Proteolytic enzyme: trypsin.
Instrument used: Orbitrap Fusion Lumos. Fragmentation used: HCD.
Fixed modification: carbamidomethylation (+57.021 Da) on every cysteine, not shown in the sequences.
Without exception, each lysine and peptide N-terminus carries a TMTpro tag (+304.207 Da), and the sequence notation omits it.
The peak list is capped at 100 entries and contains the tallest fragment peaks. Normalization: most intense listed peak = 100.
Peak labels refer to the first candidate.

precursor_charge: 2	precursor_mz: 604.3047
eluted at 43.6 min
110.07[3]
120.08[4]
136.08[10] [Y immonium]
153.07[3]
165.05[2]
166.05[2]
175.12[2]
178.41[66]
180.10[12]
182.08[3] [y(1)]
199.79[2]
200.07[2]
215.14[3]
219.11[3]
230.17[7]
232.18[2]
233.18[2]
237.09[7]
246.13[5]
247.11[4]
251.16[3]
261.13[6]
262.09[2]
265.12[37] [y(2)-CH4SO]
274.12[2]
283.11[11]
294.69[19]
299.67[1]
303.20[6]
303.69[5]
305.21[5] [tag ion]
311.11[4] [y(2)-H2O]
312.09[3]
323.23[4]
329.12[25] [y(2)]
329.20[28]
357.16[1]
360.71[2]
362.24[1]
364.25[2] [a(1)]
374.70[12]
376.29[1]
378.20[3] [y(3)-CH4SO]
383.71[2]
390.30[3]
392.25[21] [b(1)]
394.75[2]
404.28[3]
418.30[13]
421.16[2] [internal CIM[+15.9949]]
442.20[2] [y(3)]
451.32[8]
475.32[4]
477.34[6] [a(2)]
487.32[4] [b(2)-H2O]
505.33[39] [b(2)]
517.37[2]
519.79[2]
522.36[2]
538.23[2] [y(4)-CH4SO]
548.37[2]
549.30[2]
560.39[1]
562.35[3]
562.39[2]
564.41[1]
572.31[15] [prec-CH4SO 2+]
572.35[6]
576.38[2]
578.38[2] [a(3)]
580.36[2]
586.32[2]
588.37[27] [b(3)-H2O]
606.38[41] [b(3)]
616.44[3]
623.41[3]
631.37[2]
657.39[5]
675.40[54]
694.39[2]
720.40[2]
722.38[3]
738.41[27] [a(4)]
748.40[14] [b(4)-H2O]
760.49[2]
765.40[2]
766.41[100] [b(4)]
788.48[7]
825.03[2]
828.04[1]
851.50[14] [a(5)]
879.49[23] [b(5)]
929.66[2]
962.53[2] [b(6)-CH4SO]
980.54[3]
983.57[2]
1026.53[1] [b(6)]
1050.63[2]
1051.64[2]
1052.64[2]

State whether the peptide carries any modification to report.
Yes. Modification list: oxidation on M6.

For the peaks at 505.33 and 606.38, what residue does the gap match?
The peaks are 101.05 apart, matching threonine (T) with residue mass 101.05.

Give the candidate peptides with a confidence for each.
1. SLTCIM[+15.9949]Y | very strong

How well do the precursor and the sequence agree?
The deviation from the calculated m/z of 604.3047 is -0.1 ppm.

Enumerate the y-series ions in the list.
y1, y2 and y3.

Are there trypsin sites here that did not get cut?
None present.